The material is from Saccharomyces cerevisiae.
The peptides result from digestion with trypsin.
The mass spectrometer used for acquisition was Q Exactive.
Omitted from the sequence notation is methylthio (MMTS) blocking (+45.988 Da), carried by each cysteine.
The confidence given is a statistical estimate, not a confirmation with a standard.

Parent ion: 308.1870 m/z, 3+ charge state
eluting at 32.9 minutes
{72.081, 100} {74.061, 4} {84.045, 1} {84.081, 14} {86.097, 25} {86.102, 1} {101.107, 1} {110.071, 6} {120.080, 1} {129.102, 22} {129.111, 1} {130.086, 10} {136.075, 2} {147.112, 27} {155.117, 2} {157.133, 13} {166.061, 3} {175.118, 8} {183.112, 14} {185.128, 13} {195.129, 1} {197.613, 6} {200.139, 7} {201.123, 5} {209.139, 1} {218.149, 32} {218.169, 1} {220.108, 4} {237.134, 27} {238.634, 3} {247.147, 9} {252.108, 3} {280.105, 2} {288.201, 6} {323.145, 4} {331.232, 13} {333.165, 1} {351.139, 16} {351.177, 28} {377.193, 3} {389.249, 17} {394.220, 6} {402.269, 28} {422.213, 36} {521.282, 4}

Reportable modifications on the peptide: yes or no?
None.

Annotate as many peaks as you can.
147.112 y(1); 74.061 y(1)^2; 218.149 y(2); 331.232 y(3); 402.269 y(4); 237.134 b(2); 351.177 b(3); 422.213 b(4); 521.282 b(5); 129.102 y(1)-18; 130.086 y(1)-17; 200.139 y(2)-18; 201.123 y(2)-17; 333.165 b(3)-18; 209.139 a(2); 394.220 a(4); 157.133 internal AL-28; 185.128 internal AL; 252.108 internal HN; 323.145 internal HNA; 72.081 immonium V; 84.081 immonium K-17; 86.097 immonium L/I; 101.107 immonium K; 110.071 immonium H

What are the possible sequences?
VHNAVALAK 0.99

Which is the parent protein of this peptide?
Methionine--tRNA ligase, cytoplasmic (MES1, P00958), residues 150 to 158.

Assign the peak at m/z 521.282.
The ion observed at m/z 521.282 is b(5). It represents the first 5 residues (VHNAV), charge 1+.